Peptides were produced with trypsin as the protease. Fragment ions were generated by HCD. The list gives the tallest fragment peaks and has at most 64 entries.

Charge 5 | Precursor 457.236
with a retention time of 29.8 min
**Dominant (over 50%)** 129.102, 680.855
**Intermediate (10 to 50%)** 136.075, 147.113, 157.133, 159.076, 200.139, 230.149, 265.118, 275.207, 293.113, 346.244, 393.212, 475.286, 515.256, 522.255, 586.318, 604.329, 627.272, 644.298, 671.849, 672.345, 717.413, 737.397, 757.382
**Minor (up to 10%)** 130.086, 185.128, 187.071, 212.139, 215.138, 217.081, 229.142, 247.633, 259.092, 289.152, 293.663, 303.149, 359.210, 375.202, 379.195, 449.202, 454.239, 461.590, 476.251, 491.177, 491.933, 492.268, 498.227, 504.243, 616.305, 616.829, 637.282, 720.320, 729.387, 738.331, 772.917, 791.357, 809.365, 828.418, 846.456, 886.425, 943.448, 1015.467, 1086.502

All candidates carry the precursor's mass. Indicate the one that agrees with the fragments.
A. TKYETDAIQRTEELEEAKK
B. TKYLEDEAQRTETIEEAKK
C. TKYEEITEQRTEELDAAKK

Answer A: TKYETDAIQRTEELEEAKK.

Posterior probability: 0.99
Annotated peaks: y1-H2O 129.10, y11++ 680.86, y5 604.33, imm. Y 136.08, y4 475.29, int AI-CO 157.13, y2 275.21, y12++ 737.40, y3 346.24, y1 147.11, y6 717.41, y11-NH3++ 672.35, int QRTE 515.26, int DA-CO 159.08, b2 230.15, int YE 293.11, int AK 200.14, int YE-CO 265.12, y11-H2O++ 671.85, y5-H2O 586.32, b3 393.21, b4 522.26, int AI 185.13, y5-H2O++ 293.66, y1-NH3 130.09, y10++ 616.83, b6 738.33, y7 846.46, b2-H2O 212.14, y13++ 772.92, y12+++ 13C 492.27, y12+++ 491.93, b7 809.37, y6++ 359.21, y11+++ 454.24, b3-H2O 375.20, b4-H2O 504.24, int TD 217.08, b7-H2O 791.36, int EE 259.09, int DA 187.07, y4-H2O++ 229.14, b6-H2O 720.32, b5-H2O++ 303.15